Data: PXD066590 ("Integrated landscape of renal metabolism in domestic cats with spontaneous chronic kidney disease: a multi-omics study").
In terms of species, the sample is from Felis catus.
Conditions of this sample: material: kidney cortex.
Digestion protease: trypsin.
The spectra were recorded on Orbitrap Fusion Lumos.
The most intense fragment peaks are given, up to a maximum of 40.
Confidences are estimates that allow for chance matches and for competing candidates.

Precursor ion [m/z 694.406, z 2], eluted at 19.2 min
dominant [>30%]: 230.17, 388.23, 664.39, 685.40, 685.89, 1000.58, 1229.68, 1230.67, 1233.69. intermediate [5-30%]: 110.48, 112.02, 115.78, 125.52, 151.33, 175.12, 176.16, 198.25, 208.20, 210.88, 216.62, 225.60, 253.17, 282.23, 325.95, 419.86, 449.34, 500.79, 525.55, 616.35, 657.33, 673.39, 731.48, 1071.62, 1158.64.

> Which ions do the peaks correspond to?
{"y1 +R": 175.12, "y3 +NV": 388.23, "y6 +PGD": 657.33, "b3 +[+229.1629]-SGK[+229.1629]": 731.48, "b6 +PGD": 1000.58, "b6^2+": 500.79, "precursor-H2O^2+": 685.40, "precursor-NH3^2+": 685.89, "cleaved tag": 230.17}

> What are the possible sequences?
[+229.1629]-SGK[+229.1629]PGDNVR, probability 90%

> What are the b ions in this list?
b3 and b6.

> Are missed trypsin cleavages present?
None were missed.